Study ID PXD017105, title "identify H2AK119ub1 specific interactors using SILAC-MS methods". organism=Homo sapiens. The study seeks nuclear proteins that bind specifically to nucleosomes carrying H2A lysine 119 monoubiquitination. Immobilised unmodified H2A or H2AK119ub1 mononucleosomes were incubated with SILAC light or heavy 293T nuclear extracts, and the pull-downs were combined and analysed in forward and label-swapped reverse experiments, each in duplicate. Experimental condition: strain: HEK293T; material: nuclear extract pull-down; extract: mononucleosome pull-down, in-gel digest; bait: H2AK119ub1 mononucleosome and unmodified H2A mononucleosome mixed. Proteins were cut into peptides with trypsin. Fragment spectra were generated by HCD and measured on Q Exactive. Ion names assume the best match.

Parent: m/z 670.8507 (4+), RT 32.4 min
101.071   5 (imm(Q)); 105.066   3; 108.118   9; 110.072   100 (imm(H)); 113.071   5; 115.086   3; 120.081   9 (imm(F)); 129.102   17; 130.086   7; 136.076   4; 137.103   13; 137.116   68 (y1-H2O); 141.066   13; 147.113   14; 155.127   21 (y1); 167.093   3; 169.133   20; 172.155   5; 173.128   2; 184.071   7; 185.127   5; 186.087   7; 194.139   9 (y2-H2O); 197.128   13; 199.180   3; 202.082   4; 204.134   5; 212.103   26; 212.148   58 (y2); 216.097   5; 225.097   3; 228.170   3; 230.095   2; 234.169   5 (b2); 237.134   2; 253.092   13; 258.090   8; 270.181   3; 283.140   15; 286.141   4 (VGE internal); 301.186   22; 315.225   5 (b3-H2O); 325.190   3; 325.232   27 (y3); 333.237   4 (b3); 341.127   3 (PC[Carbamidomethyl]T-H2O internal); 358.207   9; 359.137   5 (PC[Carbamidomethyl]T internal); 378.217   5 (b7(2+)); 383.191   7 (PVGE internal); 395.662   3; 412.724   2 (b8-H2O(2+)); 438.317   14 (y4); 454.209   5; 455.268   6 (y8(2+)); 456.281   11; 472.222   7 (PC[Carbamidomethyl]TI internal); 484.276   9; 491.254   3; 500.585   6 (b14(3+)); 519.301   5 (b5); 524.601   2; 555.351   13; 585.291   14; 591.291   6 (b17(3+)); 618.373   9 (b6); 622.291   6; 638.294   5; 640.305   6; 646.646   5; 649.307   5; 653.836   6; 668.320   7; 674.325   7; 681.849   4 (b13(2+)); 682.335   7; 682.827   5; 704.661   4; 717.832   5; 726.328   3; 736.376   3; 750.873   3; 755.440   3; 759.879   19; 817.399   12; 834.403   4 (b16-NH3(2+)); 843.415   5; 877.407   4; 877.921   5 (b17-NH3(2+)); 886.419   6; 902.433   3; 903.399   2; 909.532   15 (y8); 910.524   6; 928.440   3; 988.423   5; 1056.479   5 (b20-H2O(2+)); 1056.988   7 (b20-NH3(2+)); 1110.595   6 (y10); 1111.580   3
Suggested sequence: K[Label:13C(6)15N(2)]PVGEVHSQFSTGHANSPC[Carbamidomethyl]TIIIGK[Label:13C(6)15N(2)]
Match probability: 99%
PTMs: a heavy SILAC label on K1, carbamidomethylation on C19 and a heavy SILAC label on K25
Elemental formula: C104[13C]12H186N30[15N]4O36S
Error: -1.4 ppm
Share of listed intensity explained: 48%
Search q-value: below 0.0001
Organism: Homo sapiens
Observed mass: 2679.374 Da